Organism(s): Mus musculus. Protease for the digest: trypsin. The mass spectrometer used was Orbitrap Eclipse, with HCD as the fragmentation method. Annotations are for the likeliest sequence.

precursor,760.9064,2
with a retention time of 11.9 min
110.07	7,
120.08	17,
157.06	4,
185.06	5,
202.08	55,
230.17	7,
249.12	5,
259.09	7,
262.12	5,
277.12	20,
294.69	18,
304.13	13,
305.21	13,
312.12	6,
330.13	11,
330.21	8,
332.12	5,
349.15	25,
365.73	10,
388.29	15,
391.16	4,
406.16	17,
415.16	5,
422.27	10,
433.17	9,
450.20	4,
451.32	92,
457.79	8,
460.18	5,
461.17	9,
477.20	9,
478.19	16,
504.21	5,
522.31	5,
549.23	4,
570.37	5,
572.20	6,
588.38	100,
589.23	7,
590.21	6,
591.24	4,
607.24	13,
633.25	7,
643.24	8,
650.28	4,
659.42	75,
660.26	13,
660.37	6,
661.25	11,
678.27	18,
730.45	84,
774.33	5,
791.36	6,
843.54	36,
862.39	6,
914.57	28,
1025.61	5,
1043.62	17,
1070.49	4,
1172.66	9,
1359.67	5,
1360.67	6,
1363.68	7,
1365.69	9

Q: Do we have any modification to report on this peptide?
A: Yes - a TMTpro tag on K11.

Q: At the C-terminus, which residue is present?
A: K, lysine.

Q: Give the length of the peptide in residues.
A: The peptide is 11 residues long.

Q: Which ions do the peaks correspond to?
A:
| m/z | ion |
|---|---|
| 451.32 | y1 |
| 588.38 | y2 |
| 659.42 | y3 |
| 730.45 | y4 |
| 843.54 | y5 |
| 422.27 | y5^2 |
| 914.57 | y6 |
| 457.79 | y6^2 |
| 1043.62 | y7 |
| 522.31 | y7^2 |
| 1172.66 | y8 |
| 660.37 | y9^2 |
| 202.08 | b2 |
| 349.15 | b3 |
| 478.19 | b4 |
| 607.24 | b5 |
| 678.27 | b6 |
| 791.36 | b7 |
| 862.39 | b8 |
| 1070.49 | b10 |
| 570.37 | y2-H2O |
| 1025.61 | y7-H2O |
| 185.06 | b2-NH3 |
| 332.12 | b3-NH3 |
| 460.18 | b4-H2O |
| 461.17 | b4-NH3 |
| 589.23 | b5-H2O |
| 590.21 | b5-NH3 |
| 660.26 | b6-H2O |
| 661.25 | b6-NH3 |
| 774.33 | b7-NH3 |
| 450.20 | a4 |
| 650.28 | a6 |
| 249.12 | int FE-CO |
| 259.09 | int EE |
| 262.12 | int NF |
| 277.12 | int FE |
| 312.12 | int EEA-H2O |
| 330.13 | int EEA |
| 391.16 | int NFE |
| 406.16 | int FEE |
| 477.20 | int FEEA |
| 110.07 | immonium H |
| 120.08 | immonium F |
| 305.21 | tag ion |

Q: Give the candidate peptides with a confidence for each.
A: SNFEEALAAHK(+304.21) [0.99]

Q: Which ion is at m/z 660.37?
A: The signal at m/z 660.37 is annotated y9^2: the last 9 residues (FEEALAAHK), charge 2+.

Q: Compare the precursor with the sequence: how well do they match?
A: The m/z calculates to 760.9050, so the error is +1.8 ppm.

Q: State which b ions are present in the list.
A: b2, b3, b4, b5, b6, b7, b8 and b10.